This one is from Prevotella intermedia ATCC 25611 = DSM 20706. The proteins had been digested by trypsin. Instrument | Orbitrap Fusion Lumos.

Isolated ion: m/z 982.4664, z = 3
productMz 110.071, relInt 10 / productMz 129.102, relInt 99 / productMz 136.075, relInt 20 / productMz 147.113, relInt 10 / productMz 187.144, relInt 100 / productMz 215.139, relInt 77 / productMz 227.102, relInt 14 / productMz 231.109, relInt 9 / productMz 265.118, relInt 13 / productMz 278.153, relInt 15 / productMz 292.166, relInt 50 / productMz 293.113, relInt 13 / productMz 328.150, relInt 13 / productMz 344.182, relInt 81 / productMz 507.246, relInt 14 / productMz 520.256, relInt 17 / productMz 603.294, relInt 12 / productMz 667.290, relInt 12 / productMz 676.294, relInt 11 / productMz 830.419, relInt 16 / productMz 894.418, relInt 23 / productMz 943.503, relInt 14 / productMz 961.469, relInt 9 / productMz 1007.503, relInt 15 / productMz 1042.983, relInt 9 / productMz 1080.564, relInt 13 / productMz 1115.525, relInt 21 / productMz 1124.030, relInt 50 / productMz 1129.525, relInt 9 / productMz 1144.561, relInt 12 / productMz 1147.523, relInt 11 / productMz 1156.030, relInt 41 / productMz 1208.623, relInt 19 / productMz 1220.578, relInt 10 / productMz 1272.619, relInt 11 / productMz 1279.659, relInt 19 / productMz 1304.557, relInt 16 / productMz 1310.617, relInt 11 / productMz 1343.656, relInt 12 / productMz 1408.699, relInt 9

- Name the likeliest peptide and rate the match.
  1. TIEYKPETSFNYEAGAHLNLM(ox)GGQMK - confident, 99%

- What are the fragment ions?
  187.144 (a2), 129.102 (y1-H2O), 344.182 (b3), 215.139 (b2), 292.166 (int(YK)), 1124.030 (y21-CH4SO++), 1156.030 (y21++), 894.418 (y8), 136.075 (Y immonium), 1208.623 (y12-CH4SO), 1279.659 (y13-CH4SO), 520.256 (y5), 830.419 (y8-CH4SO), 278.153 (y2), 1007.503 (y9), 507.246 (b4), 943.503 (y9-CH4SO), 227.102 (int(PE)), 328.150 (int(PET)), 265.118 (int(EY-CO)), 1080.564 (y10-CH4SO), 293.113 (int(EY)), 603.294 (y6-CH4SO), 667.290 (y6), 1343.656 (y13), 1144.561 (y10), 1147.523 (y21-NH3++), 676.294 (int(PETSFN)), 1272.619 (y12), 1310.617 (b11), 147.113 (y1), 110.071 (H immonium), 1042.983 (y19++), 1408.699 (y14-CH4SO)

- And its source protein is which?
  TonB-dependent receptor (CLI71_08010, A0A2A6EEY0), residues 600 to 625; number of other genes with the same peptide: 12.

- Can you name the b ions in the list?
  b2, b3, b4 and b11.

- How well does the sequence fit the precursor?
  Error +1.3 ppm vs. calculated m/z 982.4651.

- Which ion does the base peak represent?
  At m/z 187.144: a2, corresponding to the first 2 residues (TI), charge 1+, minus CO.